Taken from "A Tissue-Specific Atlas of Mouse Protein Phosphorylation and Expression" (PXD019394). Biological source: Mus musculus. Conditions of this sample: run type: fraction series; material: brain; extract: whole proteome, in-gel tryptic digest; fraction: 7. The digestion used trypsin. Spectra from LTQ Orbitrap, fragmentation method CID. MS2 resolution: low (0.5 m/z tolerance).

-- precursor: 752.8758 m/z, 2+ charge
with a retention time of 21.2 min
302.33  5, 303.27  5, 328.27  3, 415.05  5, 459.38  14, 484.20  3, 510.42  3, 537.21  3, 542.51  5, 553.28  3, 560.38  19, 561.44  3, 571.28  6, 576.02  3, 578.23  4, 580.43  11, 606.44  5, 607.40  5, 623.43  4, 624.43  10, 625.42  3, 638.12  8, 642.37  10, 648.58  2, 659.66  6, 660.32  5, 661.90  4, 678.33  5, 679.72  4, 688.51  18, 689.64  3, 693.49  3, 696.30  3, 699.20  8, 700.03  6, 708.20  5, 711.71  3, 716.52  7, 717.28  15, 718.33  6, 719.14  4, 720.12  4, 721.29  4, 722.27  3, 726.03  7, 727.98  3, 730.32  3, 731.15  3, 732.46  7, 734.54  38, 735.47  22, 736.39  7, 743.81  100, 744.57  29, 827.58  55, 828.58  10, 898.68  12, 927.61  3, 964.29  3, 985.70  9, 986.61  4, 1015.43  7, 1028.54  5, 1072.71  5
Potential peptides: {"ETDSSSAPAVTPSKK": "99%"}
Modifications: none
Chemical formula: C62H105N17O26
Monoisotopic mass: 1503.7417 Da
Precursor error: -3.1 ppm
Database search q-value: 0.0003
From protein: Ubiquitin carboxyl-terminal hydrolase 14 (Usp14, Q9JMA1)
Residues: 225-239
Protein's organism: Mus musculus
Ion assignments: b_3-H2O 328.27, y_4 459.38, y_5 560.38, y_5 M+1 561.44, y_12 2+ 580.43, y_13 2+ 638.12, y_6-NH3 642.37, b_7-H2O 660.32, b_7 678.33, y_14 2+ 688.51, prec-H2O 2+ 743.81, y_8 827.58, y_8 M+1 828.58, y_9 898.68, y_10 985.70, y_10 M+1 986.61, b_11-H2O 1028.54, y_11 1072.71